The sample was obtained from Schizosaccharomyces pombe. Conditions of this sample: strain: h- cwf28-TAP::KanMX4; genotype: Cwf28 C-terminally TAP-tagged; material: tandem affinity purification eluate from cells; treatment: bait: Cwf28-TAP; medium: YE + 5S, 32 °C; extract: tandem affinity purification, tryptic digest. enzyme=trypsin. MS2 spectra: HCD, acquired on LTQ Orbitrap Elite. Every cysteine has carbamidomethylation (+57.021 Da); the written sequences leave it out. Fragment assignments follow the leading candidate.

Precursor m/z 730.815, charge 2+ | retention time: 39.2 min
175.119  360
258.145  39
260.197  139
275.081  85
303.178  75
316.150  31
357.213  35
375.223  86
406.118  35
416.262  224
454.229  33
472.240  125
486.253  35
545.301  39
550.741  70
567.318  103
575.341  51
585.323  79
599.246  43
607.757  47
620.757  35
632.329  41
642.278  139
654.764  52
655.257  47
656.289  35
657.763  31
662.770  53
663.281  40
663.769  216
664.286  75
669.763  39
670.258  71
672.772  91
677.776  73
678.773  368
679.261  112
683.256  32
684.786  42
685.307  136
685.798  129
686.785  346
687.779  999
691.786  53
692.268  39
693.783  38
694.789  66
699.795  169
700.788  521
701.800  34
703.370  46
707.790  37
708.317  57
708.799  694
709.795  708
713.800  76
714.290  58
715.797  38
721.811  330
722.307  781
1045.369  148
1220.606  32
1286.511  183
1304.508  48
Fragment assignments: no ion series assigned
Potential peptides: not identified